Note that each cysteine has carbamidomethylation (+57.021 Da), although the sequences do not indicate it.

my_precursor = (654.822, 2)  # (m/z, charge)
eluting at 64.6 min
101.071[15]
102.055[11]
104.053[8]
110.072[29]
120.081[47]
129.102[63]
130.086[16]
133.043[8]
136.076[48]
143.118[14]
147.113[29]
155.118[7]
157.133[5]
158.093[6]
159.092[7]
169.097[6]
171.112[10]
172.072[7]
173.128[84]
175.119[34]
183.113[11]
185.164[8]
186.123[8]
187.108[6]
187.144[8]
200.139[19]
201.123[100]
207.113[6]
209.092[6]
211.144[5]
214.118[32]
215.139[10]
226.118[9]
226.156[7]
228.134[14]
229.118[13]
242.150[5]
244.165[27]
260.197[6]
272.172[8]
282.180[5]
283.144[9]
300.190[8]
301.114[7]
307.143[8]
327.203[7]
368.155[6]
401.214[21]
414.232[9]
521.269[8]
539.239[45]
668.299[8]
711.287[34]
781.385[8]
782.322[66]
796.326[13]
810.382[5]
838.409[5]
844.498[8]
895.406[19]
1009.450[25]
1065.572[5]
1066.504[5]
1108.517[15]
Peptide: TVVNIAGDGCFR (high, 99%)
Explained intensity: 55% | Bonds covered: 7 of 11 | Observed mass: 1307.629 Da
Peak annotations: [(120.081, "immonium F"), (133.043, "immonium C(cam)"), (158.093, "y1-17"), (173.128, "a2"), (175.119, "y1"), (183.113, "b2-18"), (186.123, "int VN-28"), (200.139, "int NI-28"), (201.123, "b2"), (214.118, "int VN"), (228.134, "int NI"), (242.150, "int IAG"), (282.180, "b3-18"), (300.190, "b3"), (301.114, "int AGDG"), (327.203, "int VNI"), (414.232, "b4"), (539.239, "y4"), (711.287, "y6"), (782.322, "y7"), (895.406, "y8"), (1009.450, "y9"), (1108.517, "y10")]

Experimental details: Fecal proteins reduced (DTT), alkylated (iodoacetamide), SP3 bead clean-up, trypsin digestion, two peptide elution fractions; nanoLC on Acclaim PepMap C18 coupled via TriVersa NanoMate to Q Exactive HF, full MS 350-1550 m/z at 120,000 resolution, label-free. Sample conditions: organism: human gut metagenome; material: feces. Digest: trypsin. Data acquired on Q Exactive HF.